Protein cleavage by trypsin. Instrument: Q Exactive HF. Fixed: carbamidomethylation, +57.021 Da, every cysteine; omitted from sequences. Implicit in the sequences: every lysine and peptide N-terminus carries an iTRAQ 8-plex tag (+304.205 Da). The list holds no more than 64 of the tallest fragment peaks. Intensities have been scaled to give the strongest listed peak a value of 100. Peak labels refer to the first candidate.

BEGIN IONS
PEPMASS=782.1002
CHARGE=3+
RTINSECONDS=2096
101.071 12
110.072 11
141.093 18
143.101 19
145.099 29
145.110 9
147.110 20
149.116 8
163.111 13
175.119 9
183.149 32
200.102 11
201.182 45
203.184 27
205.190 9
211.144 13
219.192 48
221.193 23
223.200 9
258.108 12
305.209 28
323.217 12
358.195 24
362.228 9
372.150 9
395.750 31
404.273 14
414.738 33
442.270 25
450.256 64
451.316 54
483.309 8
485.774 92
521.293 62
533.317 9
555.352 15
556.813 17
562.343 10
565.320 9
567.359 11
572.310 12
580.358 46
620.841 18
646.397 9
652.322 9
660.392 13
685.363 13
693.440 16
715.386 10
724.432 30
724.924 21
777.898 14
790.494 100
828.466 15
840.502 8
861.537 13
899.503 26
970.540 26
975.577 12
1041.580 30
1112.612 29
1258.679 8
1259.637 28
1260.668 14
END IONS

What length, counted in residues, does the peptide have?
A total of 16 residues.

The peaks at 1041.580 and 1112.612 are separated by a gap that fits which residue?
The two peaks differ by 71.032; this matches alanine (A), residue mass 71.037.

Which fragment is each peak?
101.071 imm(Q), 110.072 imm(H), 183.149 internal PI-CO, 200.102 internal AQ, 211.144 internal PI, 258.108 internal QE, 358.195 b3^2+, 372.150 internal QEN, 395.750 y4^2+, 414.738 b4^2+, 442.270 b1, 450.256 b5^2+, 451.316 y1, 485.774 b6^2+, 521.293 b7^2+, 555.352 b2, 556.813 b8^2+, 562.343 y2-H2O, 580.358 y2, 620.841 b9^2+, 685.363 b10^2+, 693.440 y3, 715.386 b3, 777.898 b12^2+, 790.494 y4, 828.466 b4, 861.537 y5, 899.503 b5, 970.540 b6, 975.577 y6, 1041.580 b7, 1112.612 b8

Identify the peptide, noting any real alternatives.
HLCLAAAAQENAPIEK
Certainty: confident
Alternative assignments: nothing close

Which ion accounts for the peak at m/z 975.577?
m/z 975.577 corresponds to y6, i.e. the last 6 residues (NAPIEK), charge 1+.

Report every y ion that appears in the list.
y1, y2, y3, y4, y5 and y6.

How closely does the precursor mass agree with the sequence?
Since the calculated m/z is 782.1016, the error works out to -1.8 ppm.

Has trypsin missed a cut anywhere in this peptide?
None were missed.